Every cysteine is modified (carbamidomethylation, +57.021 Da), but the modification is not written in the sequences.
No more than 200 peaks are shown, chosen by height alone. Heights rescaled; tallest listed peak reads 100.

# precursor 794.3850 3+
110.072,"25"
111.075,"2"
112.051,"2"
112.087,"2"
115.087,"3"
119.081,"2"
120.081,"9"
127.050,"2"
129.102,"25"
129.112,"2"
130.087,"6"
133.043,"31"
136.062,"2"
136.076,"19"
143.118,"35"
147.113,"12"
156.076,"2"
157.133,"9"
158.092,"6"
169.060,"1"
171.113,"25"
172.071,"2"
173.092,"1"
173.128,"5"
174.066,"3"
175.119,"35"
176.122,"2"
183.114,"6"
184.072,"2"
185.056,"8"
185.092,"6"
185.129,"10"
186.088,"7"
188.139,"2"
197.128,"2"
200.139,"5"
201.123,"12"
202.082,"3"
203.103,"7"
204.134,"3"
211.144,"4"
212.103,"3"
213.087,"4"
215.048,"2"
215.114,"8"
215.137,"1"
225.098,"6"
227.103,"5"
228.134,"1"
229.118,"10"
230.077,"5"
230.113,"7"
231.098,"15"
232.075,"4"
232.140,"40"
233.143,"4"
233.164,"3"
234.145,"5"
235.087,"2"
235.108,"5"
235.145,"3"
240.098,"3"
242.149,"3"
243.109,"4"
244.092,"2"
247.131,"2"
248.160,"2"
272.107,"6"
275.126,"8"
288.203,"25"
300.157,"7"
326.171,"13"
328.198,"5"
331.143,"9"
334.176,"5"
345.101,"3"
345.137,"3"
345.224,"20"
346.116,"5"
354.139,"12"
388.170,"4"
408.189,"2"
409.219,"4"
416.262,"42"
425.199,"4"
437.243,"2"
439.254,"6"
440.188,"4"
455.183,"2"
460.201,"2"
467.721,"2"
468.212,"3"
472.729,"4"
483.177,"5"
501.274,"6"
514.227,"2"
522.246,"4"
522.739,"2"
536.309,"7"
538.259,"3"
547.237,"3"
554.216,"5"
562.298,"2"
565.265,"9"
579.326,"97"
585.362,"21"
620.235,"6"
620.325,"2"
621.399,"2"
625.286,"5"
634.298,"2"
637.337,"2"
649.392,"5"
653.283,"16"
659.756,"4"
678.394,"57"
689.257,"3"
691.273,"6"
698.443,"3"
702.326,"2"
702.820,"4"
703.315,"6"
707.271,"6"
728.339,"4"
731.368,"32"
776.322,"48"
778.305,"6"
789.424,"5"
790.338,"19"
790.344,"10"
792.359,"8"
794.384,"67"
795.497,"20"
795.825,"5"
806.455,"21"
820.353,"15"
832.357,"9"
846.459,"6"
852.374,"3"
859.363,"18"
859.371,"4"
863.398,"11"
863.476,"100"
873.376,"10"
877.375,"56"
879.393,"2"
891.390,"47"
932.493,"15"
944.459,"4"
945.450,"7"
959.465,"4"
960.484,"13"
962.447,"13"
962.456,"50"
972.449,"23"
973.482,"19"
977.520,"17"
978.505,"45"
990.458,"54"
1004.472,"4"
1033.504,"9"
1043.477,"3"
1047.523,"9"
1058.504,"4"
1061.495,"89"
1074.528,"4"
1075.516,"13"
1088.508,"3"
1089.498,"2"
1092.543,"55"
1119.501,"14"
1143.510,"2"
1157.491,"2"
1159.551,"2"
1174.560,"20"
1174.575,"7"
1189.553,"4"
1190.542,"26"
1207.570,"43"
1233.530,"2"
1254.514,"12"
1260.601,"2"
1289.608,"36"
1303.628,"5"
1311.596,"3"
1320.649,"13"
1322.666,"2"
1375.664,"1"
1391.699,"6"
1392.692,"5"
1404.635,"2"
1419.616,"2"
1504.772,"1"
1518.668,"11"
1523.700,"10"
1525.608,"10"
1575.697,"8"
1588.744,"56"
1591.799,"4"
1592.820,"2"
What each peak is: 175.119 (y1 +R); 232.140 (y2 +G); 345.224 (y3 +I); 416.262 (y4 +A); 579.326 (y5 +Y); 678.394 (y6 +V); 806.455 (y7 +Q); 863.476 (y8 +G); 978.505 (y9 +N[+0.9840]); 1092.543 (y10 +N); 1207.570 (y11 +D); 1320.649 (y12 +L); 1391.699 (y13 +A); 1504.772 (y14 +L); 1591.799 (y15 +S); 171.113 (b2 +VA); 331.143 (b3 +C); 653.283 (b6 +GQH); 790.344 (b7 +H); 877.375 (b8 +S); 990.458 (b9 +L); 1061.495 (b10 +A); 1174.575 (b11 +L); 1289.608 (b12 +D); 702.326 (b13++ +N); 1518.668 (b14 +N[+0.9840]); 1575.697 (b15 +G); 1075.516 (b20++); 158.092 (y1-NH3); 215.114 (y2-NH3); 328.198 (y3-NH3); 562.298 (y5-NH3); 789.424 (y7-NH3); 538.259 (y10-NH3++); 1189.553 (y11-H2O); 1190.542 (y11-NH3); 1303.628 (y12-NH3); 859.363 (b8-H2O); 972.449 (b9-H2O); 1043.477 (b10-H2O); 522.246 (b10-H2O++); 522.739 (b10-NH3++); 143.118 (a2); 625.286 (a6); 1033.504 (a10); 794.384 (parent+++); 157.133 (internal LA-CO); 173.128 (internal SL-CO); 183.114 (internal SL-H2O); 185.129 (internal LA); 186.088 (internal GQ); 200.139 (internal QV-CO); 201.123 (internal SL); 202.082 (internal DN-CO); 225.098 (internal HS); 228.134 (internal QV); 229.118 (internal LD); 230.077 (internal DN); 232.075 (internal AC); 235.108 (internal YA); 242.149 (internal AIG); 247.131 (internal HH-CO); 275.126 (internal HH); 300.157 (internal ALD); 334.176 (internal VYA); 345.101 (internal DNN[+0.9840]); 346.116 (internal CGQ); 409.219 (internal HSLA); 483.177 (internal CGQH); 110.072 (imm(H)); 112.087 (imm(R-NH3)); 129.112 (imm(R)); 133.043 (imm(C(cam))); 136.076 (imm(Y)); 111.075 (imm(H) M+1); 176.122 (y1 M+1); 233.143 (y2 M+1); 1392.692 (y13 M+1)
Proposed peptide: VACGQHHSLALDNN[+0.9840]GQVYAIGR
Confidence: 75%
Also possible: VACGQHHSLALDN[+0.9840]NGQVYAIGR 20%

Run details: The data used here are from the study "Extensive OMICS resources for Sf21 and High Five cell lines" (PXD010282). The study covers Spodoptera frugiperda and Trichoplusia ni. Sample details: strain: Sf21; material: cells; extract: tryptic peptides, high pH reversed-phase prefractionated; method: MaxQuant Andromeda peak list, HCD FTMS. The proteins had been digested by trypsin. Fragment m/z values are singly charged equivalents where a charge could be assigned, and as recorded otherwise.